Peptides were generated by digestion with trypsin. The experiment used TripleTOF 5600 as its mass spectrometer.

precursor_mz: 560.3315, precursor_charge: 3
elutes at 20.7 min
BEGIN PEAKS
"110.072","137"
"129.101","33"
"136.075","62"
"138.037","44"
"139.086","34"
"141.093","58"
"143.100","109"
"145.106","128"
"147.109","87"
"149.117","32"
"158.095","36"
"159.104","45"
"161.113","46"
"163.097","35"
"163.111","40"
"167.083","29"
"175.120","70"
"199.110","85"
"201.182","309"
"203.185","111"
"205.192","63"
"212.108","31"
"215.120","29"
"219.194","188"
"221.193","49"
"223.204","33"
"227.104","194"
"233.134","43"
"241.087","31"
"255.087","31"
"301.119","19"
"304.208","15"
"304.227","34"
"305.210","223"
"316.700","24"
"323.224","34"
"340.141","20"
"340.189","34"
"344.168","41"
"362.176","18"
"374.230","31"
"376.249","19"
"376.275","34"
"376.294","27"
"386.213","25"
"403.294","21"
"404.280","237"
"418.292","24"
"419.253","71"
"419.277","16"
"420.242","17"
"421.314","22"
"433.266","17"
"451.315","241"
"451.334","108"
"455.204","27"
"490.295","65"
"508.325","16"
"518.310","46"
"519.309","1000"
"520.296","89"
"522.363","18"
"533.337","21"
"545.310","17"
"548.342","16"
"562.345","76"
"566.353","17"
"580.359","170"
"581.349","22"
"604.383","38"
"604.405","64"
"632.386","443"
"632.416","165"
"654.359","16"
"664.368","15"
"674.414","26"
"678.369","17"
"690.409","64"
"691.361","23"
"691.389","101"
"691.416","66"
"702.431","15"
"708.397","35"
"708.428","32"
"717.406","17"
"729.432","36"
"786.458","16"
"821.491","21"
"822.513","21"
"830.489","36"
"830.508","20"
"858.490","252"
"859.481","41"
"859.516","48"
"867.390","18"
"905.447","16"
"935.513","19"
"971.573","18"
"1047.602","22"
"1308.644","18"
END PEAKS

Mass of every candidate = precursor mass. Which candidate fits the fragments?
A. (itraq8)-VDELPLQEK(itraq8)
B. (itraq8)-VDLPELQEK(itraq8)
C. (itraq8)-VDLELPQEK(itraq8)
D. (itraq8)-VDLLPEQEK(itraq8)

(itraq8)-VDLPELQEK(itraq8) (B).

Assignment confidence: confident, 99%
Fragment ions: b2 (519.309), b3 (632.386), b5 (858.490), y1 (451.315), b1 (404.280), tag ion (305.210), int. PE (227.104), y2 (580.359), y3-NH3 (691.389), int. PE-CO (199.110), y2-H2O (562.345), y3-H2O (690.409), a3 (604.405), b4 (729.432), a5 (830.489), y3 (708.428), y6 (1047.602), y4 (821.491), b6 (971.573)